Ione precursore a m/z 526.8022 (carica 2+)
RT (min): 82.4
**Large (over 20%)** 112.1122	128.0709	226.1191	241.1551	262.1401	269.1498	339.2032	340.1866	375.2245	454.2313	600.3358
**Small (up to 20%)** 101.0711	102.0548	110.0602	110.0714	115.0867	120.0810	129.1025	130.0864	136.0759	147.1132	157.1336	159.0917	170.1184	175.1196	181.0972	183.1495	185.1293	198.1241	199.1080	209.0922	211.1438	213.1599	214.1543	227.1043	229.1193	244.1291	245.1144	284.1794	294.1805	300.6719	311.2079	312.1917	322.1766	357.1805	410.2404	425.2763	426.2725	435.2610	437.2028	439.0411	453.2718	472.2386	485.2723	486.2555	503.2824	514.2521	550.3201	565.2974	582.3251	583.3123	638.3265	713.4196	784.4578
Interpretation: (+26)-IEAIPQIDK
ID confidence: 0.90
Modified residues: an acetaldehyde adduct on the N-terminus
Calculated monoisotopic mass: 1051.5914 Da
Share of listed intensity explained: 84%
Cleavages seen: 7 of 8
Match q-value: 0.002
Order taken from the database: I1-E2
Fragment ions: {"imm(Q)": 101.0711, "imm(E)": 102.0548, "a1": 112.1122, "y1-H2O": 129.1025, "y1-NH3": 130.0864, "y1": 147.1132, "int(AI-CO)": 157.1336, "int(IP-CO)": 183.1495, "int(AI)": 185.1293, "int(PQ-CO)": 198.1241, "int(IP)": 211.1438, "int(PQ)": 226.1191, "int(ID)": 229.1193, "a2": 241.1551, "y2-H2O": 244.1291, "y2-NH3": 245.1144, "y2": 262.1401, "b2": 269.1498, "y5++": 300.6719, "a3": 312.1917, "b3-H2O": 322.1766, "int(IPQ)": 339.2032, "b3": 340.1866, "y3": 375.2245, "int(AIPQ)": 410.2404, "a4": 425.2763, "b4-H2O": 435.2610, "b4": 453.2718, "int(PQID)": 454.2313, "y4-H2O": 485.2723, "y4-NH3": 486.2555, "y4": 503.2824, "b5": 550.3201, "y5-H2O": 582.3251, "y5-NH3": 583.3123, "y5": 600.3358, "y6": 713.4196, "y7": 784.4578}

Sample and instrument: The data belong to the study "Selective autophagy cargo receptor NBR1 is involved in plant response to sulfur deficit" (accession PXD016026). The specimen is from Arabidopsis thaliana. The sample: treatment: sulfur sufficient. Digestion: trypsin. Spectra from LTQ Orbitrap Velos, fragmentation method HCD.